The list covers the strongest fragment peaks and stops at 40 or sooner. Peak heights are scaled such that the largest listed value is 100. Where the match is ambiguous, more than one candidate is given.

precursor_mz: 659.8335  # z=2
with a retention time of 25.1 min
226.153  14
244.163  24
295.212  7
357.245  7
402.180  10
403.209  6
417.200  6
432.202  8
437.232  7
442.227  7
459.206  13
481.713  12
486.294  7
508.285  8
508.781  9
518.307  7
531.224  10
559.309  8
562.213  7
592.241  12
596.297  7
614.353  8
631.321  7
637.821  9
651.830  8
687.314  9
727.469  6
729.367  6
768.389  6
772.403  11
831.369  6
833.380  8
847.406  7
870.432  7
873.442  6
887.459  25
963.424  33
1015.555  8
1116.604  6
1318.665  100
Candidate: DSTKC(cam)LQEIPK
Est. probability: 99%
Elemental formula: C55H95N15O20S
Mass error: -5.6 ppm
Share of listed intensity explained: 61%
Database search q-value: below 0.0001
Neutral mass: 1317.652 Da
Residues the ladder does not order: D1-S2, P10-K11
Fragment annotation:
ion	m/z
y_2 +PK	244.163
y_3 +I	357.245
y_4 +E	486.294
y_5 +Q	614.353
y_7 +C(cam)L	887.459
y_8 +K	1015.555
y_8++	508.285
y_9 +T	1116.604
b_4	432.202
b_5 +C(cam)	592.241
b_7 +LQ	833.380
b_7++	417.200
b_8++ +E	481.713
y_2-H2O	226.153
y_7-NH3	870.432
b_6-H2O	687.314
precursor	1318.665
int C(cam)LQ	402.180
int C(cam)LQE	531.224

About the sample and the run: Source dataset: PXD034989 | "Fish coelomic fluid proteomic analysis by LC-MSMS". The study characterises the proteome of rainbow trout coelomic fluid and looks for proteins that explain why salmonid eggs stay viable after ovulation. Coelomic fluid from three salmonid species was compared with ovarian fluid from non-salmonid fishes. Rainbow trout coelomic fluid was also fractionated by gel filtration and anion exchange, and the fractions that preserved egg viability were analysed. Digestion: trypsin. For these measurements the instrument was timsTOF Pro.